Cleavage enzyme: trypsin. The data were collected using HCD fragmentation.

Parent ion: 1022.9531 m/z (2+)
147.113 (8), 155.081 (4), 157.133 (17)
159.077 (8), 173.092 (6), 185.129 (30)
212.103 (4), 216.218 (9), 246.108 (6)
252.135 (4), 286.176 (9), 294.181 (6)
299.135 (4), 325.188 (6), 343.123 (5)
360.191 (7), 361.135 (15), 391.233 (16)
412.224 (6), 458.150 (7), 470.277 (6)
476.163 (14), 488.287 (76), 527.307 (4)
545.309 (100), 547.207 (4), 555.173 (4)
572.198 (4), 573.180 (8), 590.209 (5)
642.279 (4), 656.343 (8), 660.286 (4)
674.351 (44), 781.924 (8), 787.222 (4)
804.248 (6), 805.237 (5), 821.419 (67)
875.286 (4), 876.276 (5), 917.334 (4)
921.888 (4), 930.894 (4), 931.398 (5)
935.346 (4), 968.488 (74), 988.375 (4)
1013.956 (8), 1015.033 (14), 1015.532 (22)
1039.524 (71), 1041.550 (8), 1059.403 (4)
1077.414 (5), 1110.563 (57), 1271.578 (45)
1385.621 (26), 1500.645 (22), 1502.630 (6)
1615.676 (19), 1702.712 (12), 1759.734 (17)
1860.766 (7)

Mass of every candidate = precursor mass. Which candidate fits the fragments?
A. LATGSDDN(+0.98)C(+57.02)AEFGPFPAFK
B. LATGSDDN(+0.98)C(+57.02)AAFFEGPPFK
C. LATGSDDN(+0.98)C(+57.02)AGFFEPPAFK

Answer: B (LATGSDDN(+0.98)C(+57.02)AAFFEGPPFK).

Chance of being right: 0.98
Ion assignments: 147.113 y1 | 155.081 GP internal | 157.133 a2 | 159.077 TG internal | 173.092 AT internal | 185.129 b2 | 246.108 TGS internal | 252.135 GPP internal | 286.176 b3 | 294.181 y2 | 325.188 b4-H2O | 361.135 TGSD internal | 391.233 y3 | 412.224 b5-H2O | 470.277 y4-H2O | 488.287 y4 | 545.309 y5 | 642.279 b7-H2O | 656.343 y6-H2O | 660.286 b7 | 674.351 y6 | 821.419 y7 | 917.334 b9-H2O | 921.888 y17-H2O++ | 930.894 y17++ | 931.398 y17++ isotope | 935.346 b9 | 968.488 y8 | 988.375 b10-H2O | 1013.956 precursor-H2O++ | 1039.524 y9 | 1059.403 b11-H2O | 1077.414 b11 | 1110.563 y10 | 1385.621 y12 | 1500.645 y13 | 1615.676 y14 | 1702.712 y15 | 1759.734 y16 | 1860.766 y17